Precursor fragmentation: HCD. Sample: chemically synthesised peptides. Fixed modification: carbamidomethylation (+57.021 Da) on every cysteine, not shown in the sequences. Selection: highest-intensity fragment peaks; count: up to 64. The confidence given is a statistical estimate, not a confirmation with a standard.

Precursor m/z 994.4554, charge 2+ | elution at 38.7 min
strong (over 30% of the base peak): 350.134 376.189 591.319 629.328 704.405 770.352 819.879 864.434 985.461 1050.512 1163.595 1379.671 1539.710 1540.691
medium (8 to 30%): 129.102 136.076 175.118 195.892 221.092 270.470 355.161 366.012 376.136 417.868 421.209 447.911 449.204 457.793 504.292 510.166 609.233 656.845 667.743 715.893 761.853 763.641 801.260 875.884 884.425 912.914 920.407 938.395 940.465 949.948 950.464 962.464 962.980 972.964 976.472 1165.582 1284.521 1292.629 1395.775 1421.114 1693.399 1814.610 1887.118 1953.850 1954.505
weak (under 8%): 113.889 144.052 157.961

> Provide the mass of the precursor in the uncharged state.
1986.896 Da. Working: subtract the proton mass 1.00728 from the m/z, then multiply by 2.

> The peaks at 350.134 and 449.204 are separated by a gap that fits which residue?
Between the peaks lies a gap of 99.070, matching valine (V), for which the residue mass is 99.068.

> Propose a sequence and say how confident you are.
1. YGEVCSELWCLSKSNR (prob. 99%)

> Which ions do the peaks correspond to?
[(136.076, "imm(Y)"), (175.118, "y1"), (221.092, "b2"), (350.134, "b3"), (376.189, "y3"), (421.209, "a4"), (449.204, "b4"), (504.292, "y4"), (591.319, "y5"), (609.233, "b5"), (704.405, "y6"), (761.853, "y12-NH3++"), (770.352, "y12++"), (819.879, "y13++"), (864.434, "y7"), (875.884, "y14-NH3++"), (884.425, "y14++"), (912.914, "y15++"), (938.395, "b8"), (985.461, "p-H2O++"), (1050.512, "y8"), (1163.595, "y9"), (1284.521, "b10"), (1292.629, "y10"), (1379.671, "y11"), (1539.710, "y12")]

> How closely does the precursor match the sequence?
The theoretical value, m/z 994.4537, yields a relative error of +1.7 ppm.

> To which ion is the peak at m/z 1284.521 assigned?
The peak at m/z 1284.521 is the ion b10, which here means the first 10 residues (YGEVCSELWC), charge 1+.

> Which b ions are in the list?
b2, b3, b4, b5, b8 and b10.

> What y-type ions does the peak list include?
y1, y3, y4, y5, y6, y7, y8, y9, y10, y11, y12, y13, y14 and y15.